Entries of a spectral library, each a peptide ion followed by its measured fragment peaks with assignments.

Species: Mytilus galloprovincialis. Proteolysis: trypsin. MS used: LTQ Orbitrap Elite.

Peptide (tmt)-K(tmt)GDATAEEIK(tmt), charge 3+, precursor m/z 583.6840
120.081: 10
175.119: 6
202.082: 55
228.098: 6
230.170: 56 <cleaved tag>
251.247: 53
253.254: 89
255.248: 74
255.261: 64
257.268: 62
259.261: 69
261.268: 100
273.119: 53
375.167: 6
376.275: 40 <y1+>
402.218: 13
437.288: 5
447.313: 23
466.284: 8 <b5++>
489.359: 13 <y2+>
533.259: 5
574.303: 6
576.355: 18
601.348: 6
618.402: 9 <y3+>
647.392: 53
746.461: 16
747.449: 9 <y4+>
759.476: 38 <b3+>
764.355: 16
796.457: 7
818.481: 8 <y5+>
893.520: 6
903.552: 10
1008.430: 7
1103.647: 8
1131.622: 20
1165.560: 9
1260.682: 20 <b8+>
1433.750: 7
P(correct): 0.99

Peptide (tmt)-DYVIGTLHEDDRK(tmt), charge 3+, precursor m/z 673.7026
110.071: 45 <immonium H>
136.076: 29 <immonium Y>
175.119: 10
230.170: 95 <cleaved tag>
251.247: 60
253.242: 52
253.254: 62
257.255: 98
257.268: 90
259.262: 98
259.275: 93
261.269: 100
266.692: 8 <y2++>
273.212: 15
290.147: 7
324.206: 9 <y3++>
345.197: 41 <b1+>
351.132: 10
375.322: 13
376.275: 28 <y1+>
480.266: 14 <a2+>
508.260: 38 <b2+>
532.377: 11 <y2+>
579.335: 15 <a3+>
607.328: 47 <b3+>
630.381: 8 <y3-NH3+>
647.405: 8 <y3+>
720.412: 18 <b4+>
745.404: 9 <y4-NH3+>
777.432: 22 <b5+>
874.450: 10 <y5-NH3+>
878.481: 21 <b6+>
991.551: 8
1028.516: 12
1124.574: 11
1281.709: 15
1300.693: 7
1412.747: 17
1703.807: 8
1705.826: 8
P(correct): 0.99